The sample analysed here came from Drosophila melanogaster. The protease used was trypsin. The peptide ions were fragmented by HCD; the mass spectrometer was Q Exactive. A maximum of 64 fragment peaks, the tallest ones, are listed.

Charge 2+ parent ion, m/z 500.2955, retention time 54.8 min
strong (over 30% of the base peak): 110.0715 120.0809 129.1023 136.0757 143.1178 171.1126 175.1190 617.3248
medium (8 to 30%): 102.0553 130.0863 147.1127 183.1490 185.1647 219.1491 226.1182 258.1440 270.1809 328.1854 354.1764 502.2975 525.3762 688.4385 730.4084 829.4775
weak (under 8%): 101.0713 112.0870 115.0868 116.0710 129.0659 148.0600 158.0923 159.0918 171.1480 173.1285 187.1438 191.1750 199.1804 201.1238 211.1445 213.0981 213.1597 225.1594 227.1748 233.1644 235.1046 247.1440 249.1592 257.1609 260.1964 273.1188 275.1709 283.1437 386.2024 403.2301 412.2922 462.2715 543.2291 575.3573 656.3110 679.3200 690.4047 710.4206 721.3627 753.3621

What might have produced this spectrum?
AVVLDVIDR (prob. 0.99)

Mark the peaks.
112.0870 Imm-R-NH3, 143.1178 a2, 158.0923 y1-NH3, 171.1126 b2, 175.1190 y1, 270.1809 b3, 273.1188 y2-NH3, 328.1854 VLD internal, 386.2024 y3-NH3, 403.2301 y3, 502.2975 y4, 617.3248 y5, 730.4084 y6, 829.4775 y7

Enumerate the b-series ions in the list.
b2 and b3.